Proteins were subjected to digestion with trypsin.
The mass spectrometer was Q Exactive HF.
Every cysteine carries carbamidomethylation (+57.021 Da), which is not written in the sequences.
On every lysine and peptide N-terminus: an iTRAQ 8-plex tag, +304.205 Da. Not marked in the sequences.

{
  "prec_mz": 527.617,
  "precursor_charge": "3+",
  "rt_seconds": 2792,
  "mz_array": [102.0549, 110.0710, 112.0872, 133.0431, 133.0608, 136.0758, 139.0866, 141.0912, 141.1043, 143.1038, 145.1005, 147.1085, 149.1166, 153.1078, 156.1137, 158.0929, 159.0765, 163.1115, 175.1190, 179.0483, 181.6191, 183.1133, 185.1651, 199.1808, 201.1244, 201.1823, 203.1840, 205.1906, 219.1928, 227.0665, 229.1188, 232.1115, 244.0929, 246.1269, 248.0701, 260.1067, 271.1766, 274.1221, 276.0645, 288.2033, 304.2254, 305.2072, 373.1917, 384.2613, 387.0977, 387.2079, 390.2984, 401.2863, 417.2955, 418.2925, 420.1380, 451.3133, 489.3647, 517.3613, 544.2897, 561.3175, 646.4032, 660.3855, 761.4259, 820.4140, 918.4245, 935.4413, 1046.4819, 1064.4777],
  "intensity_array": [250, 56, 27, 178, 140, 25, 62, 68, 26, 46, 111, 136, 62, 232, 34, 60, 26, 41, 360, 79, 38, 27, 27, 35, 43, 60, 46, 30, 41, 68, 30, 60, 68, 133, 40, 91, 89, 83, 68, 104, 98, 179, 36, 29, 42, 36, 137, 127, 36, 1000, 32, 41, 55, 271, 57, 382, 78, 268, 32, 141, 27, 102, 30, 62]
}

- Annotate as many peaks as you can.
  175.1190 y1 +R, 288.2033 y2 +L, 401.2863 y3 +L, 561.3175 y4 +C, 660.3855 y5 +V, 820.4140 y6 +C, 935.4413 y7 +N[+0.9840], 1064.4777 y8 +E, 418.2925 b1 +L, 517.3613 b2 +V, 646.4032 b3 +E, 761.4259 b4 +N[+0.9840], 158.0929 y1-NH3, 271.1766 y2-NH3, 384.2613 y3-NH3, 544.2897 y4-NH3, 918.4245 y7-NH3, 1046.4819 y8-H2O, 390.2984 a1, 489.3647 a2, 201.1244 internal VE-CO, 229.1188 internal VE, 232.1115 internal CV-CO, 246.1269 internal CL-CO, 248.0701 internal N[+0.9840]C-CO, 260.1067 internal CV, 274.1221 internal CL, 276.0645 internal N[+0.9840]C, 373.1917 internal VCL, 387.2079 internal CLL, 420.1380 internal CVC, 102.0549 Imm-E, 112.0872 Imm-R-NH3, 133.0431 Imm-C(cam)

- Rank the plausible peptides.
  LVEN[+0.9840]CVCLLR (99%)

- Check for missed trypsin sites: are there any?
  None.

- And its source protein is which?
  Catenin delta 1 (A0A8C2PD88), residues 573 to 582; number of other genes with the same peptide: 7.

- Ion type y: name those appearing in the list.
  y1, y2, y3, y4, y5, y6, y7 and y8.

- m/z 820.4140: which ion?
  Identity of m/z 820.4140: y6 - the last 6 residues (CVCLLR), charge 1+.